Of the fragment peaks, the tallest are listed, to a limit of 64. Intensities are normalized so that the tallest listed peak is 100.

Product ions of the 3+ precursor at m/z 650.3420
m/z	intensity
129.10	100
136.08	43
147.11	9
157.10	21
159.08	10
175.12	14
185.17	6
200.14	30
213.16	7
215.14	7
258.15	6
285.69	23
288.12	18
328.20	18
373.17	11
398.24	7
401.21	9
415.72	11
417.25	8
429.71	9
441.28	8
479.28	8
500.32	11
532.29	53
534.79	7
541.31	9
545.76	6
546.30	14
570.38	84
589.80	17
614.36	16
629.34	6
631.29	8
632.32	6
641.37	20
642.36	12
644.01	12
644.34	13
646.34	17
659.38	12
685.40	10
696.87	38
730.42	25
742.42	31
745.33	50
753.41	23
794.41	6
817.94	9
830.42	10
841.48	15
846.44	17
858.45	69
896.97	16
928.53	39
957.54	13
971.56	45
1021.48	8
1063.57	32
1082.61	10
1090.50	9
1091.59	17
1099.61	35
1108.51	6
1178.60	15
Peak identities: 570.38 y5+, 745.33 b6+, 136.08 immonium Y, 928.53 y9+, 742.42 y7+, 200.14 y3-NH3++, 285.69 y5++, 1091.59 y10+, 841.48 y8+, 175.12 y1+, 546.30 y10++, 644.34 parent-H2O+++, 373.17 b6++, 685.40 y6+, 1090.50 b9-H2O+, 429.71 b7++, 1021.48 b8+, 631.29 b5+, 545.76 b9-H2O++, 1108.51 b9+
Top candidate: M[+15.9949]RPTENIYSVGDPGKIR
Confidence: 0.99
Formula: C83H137N25O27S | Error: +10.5 ppm | Bonds covered: 9 of 16 | Taxon: Acididesulfobacillus acetoxydans | Residues whose order the peaks leave open: M1-E5, P13-I16
Likely interfering peptide: GVTGEITIDPNTHNPQKK/3 at m/z 650.34, with 147.11 y1+, 157.10 b2+, 258.15 b3+, 500.32 y4+, 1063.57 y9+, 1178.60 y10+

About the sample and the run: The sample material stems from Acididesulfobacillus acetoxydans. Enzyme: trypsin. Instrument: Orbitrap Exploris 480, HCD.